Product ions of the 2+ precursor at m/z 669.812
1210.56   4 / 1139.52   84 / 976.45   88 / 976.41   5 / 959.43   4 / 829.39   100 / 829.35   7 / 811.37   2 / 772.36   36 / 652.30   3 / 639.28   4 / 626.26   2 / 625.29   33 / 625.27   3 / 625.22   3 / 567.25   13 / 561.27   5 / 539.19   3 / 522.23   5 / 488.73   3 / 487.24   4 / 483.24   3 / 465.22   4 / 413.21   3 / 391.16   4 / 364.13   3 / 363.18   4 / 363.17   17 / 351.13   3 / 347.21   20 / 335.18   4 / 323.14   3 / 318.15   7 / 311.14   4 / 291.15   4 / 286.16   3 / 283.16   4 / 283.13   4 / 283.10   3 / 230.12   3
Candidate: (+57.02)-AAYFGFYDTAR
Estimated confidence: good, 90%
Elemental formula: C63H83N15O18 | Calculated mass: 1337.6041 Da | Explained intensity: 77% | Bonds covered: 7 of 10 | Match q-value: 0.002 | Precursor neutral mass: 1337.609 Da
Peaks accounted for: 829.39 [y7], 976.45 [y8], 1139.52 [y9], 772.36 [y6], 625.29 [y5], 347.21 [y3], 363.17 [b3], 959.43 [y8-NH3], 1210.56 [y10], 488.73 [y8²⁺], 811.37 [y7-H2O]

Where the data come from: The proteins were cleaved with trypsin. The data come from timsTOF Pro.